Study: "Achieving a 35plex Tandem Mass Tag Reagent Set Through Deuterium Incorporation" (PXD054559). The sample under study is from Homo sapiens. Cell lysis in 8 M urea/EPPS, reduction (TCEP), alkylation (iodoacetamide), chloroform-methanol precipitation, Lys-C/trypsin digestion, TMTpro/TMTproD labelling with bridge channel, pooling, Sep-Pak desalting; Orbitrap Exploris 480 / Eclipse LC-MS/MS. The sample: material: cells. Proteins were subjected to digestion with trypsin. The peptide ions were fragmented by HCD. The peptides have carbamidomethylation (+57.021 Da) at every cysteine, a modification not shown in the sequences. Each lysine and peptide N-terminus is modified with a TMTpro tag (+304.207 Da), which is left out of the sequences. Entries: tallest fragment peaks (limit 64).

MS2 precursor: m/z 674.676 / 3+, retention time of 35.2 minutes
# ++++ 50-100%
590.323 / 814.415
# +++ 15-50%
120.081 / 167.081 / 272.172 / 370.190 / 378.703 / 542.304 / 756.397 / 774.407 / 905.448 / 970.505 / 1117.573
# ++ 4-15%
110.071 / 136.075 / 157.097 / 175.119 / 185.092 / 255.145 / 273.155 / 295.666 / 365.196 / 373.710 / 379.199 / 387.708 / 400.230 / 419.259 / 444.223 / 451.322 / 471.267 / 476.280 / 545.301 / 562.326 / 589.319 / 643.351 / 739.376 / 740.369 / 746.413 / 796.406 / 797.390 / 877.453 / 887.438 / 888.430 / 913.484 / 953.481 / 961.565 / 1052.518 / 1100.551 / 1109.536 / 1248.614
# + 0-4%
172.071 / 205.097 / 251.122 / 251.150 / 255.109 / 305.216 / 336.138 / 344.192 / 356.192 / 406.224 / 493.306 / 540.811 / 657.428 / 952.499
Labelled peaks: b3 590.323, y8 814.415, imm F 120.081, y10 970.505, b5-H2O 756.397, b5 774.407, y11 1117.573, b6 905.448, y2 272.172, y5 542.304, internal PS-H2O 167.081, b2 476.280, y2-NH3 255.145, y9 913.484, y6 643.351, y4 471.267, y8-NH3 797.390, b1 419.259, internal GV 157.097, b8 1109.536, a3 562.326, a6 877.453, y1 175.119, b6-H2O 887.438, y12 1248.614, y10-NH3 953.481, a5 746.413, y3 400.230, internal PS 185.092, y8-H2O 796.406, y7^2+ 379.199, b7 1052.518, y11-NH3 1100.551, y7-NH3 740.369, internal FG 205.097, internal MFG 336.138, y10-H2O 952.499, internal GN 172.071, whole tag 305.216
Best candidate: NGNPSMFGVGNTAAQPR
Posterior probability: 99%
PTMs: only the fixed ones | Molecular formula: C79[13C]7H137N25[15N]2O27S | Backbone bonds with an ion: 15 of 16 | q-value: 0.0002 | Source protein: Trinucleotide repeat-containing gene 6A protein (TNRC6A, Q8NDV7) | Organism: Homo sapiens | Measured neutral mass: 2021.006 Da | Residues whose order the peaks leave open: P4-S5